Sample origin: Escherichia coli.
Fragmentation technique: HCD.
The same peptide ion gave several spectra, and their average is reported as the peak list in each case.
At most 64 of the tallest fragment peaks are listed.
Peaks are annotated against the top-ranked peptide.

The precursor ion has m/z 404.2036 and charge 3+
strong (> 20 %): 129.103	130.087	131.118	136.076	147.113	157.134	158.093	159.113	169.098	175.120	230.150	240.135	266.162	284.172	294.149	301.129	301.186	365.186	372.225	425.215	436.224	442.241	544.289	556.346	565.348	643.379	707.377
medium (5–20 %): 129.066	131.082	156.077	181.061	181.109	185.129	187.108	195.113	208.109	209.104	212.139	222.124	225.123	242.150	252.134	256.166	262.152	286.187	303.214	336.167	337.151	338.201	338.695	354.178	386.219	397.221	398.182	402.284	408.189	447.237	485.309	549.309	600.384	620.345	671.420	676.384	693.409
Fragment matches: 147.113 -> y1, 284.172 -> y2, 447.237 -> y3, 544.289 -> y4, 240.135 -> b2, 354.178 -> b3, 425.215 -> b4, 129.103 -> y1-H2O, 130.087 -> y1-NH3, 266.162 -> y2-H2O, 222.124 -> b2-H2O, 336.167 -> b3-H2O, 337.151 -> b3-NH3, 408.189 -> b4-NH3, 212.139 -> a2, 397.221 -> a4, 398.182 -> internal PYH, 442.241 -> internal KNAQ, 136.076 -> Y immonium
Rank 1: Q(pyro)KNAQNPYHK
How sure: 0.99
Modifications: cyclisation to pyroglutamate on Q1
Elemental formula: C53H79N17O16
Bond coverage: 7 of 9
Source protein: Dipeptide-binding protein (dppA, P23847)
Location: 125-134
Species: Escherichia coli